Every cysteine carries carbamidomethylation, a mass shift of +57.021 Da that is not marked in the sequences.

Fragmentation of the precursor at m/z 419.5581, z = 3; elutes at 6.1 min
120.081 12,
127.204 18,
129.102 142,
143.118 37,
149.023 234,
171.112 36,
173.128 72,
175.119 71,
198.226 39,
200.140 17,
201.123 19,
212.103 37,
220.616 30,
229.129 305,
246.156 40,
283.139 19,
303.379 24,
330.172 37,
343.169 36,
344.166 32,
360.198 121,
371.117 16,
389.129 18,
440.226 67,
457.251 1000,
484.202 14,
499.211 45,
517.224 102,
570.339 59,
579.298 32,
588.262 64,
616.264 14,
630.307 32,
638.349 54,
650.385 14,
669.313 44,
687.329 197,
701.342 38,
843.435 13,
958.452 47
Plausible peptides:
#1 VAESGDKLPNAR	confident
Mods: none
Share of listed intensity explained: 67%
Bonds covered: 7 of 11
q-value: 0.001
Source protein: Peroxidasin-like (PXDN, A0A2B4RQE9)
Species: Stylophora pistillata
Order not fixed by the main ion series: E3-K7
Matched peaks:
143.118: a2
171.112: b2
175.119: y1
212.103: PN internal
220.616: y4-NH3 2+
229.129: y4 2+
246.156: y2
283.139: PNA internal
343.169: y3-NH3
344.166: b7 2+
360.198: y3
389.129: ESGD internal
440.226: y4-NH3
457.251: y4
570.339: y5
579.298: y11 2+
669.313: b7-H2O
687.329: b7

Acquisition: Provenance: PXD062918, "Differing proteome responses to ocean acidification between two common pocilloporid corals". The sample was obtained from Stylophora pistillata. Experimental condition: material: whole body tissue; treatment: seawater pCO2 ~480 ppm (control); time: 62 days; medium: seawater at 28 C; method: Q Exactive HF, label-free. Peptides were produced with trypsin as the protease. Tandem mass spectra were obtained by HCD.